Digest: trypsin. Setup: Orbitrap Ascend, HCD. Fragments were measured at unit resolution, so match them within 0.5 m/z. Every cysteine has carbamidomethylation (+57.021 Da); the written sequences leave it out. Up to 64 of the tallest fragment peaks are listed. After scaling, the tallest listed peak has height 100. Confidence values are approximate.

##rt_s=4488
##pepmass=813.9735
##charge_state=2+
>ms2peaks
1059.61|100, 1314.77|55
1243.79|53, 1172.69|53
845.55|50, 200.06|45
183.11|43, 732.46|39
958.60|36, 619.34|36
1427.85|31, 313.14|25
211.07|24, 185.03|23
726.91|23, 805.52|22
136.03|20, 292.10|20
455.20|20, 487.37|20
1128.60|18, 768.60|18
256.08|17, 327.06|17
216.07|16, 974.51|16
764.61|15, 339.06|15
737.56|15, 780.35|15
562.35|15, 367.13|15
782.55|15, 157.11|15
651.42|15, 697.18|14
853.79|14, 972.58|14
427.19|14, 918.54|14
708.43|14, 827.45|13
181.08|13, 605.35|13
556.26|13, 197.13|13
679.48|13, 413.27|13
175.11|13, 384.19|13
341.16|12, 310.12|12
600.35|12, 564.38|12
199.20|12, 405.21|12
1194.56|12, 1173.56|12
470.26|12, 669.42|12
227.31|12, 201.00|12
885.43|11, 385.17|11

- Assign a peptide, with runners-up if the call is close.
  AQLAAITLIIGTFER(+10) (99%)

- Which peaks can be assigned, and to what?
  183.11 b2-NH3, 185.03 y1, 200.06 b2, 313.14 b3, 367.13 b4-NH3, 384.19 b4, 427.19 a5, 455.20 b5, 562.35 y4, 619.34 y5, 651.42 b7-H2O, 669.42 b7, 732.46 y6, 782.55 b8, 827.45 y7-H2O, 845.55 y7, 958.60 y8, 1059.61 y9, 1172.69 y10, 1173.56 y10 M+1, 1243.79 y11, 1314.77 y12, 1427.85 y13

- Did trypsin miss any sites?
  No, none.

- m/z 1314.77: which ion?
  The peak at m/z 1314.77 belongs to y12, i.e. the last 12 residues (AAITLIIGTFER), charge 1+.